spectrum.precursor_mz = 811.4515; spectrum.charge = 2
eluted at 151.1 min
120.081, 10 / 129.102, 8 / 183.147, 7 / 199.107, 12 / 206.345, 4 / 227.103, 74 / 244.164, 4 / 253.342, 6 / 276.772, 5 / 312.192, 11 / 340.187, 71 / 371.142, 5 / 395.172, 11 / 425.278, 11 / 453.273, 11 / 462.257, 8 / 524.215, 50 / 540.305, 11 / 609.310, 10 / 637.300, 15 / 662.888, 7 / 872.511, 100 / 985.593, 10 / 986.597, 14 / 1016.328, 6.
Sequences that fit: {"(-17.03)-QWPELIPTLVESVK": "90%"}
PTMs: cyclisation to pyroglutamate on the N-terminus
Elemental formula: C77H120N16O22
Precursor error: +7.5 ppm
Backbone bonds with an ion: 6 of 13
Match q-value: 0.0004
Species: Mus musculus
Neutral mass: 1620.888 Da
Stretches of unproven order: Q1-W2, P7-V10, E11-K14
Ion assignments: 129.10 y1-H2O, 199.11 internal PT, 227.10 internal PE, 312.19 internal IPT, 340.19 internal PEL, 395.17 b3, 425.28 internal LIPT, 453.27 internal PELI, 462.26 y4, 524.22 b4, 540.31 internal PTLVE, 637.30 b5, 662.89 y12^2+, 872.51 y8, 985.59 y9

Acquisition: The sample derives from Mus musculus. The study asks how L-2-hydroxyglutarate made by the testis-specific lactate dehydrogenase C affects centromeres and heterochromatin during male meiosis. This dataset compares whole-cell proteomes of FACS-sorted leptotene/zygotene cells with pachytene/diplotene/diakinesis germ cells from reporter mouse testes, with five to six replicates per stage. Digestion was done with trypsin. These are HCD spectra acquired on Q Exactive Plus.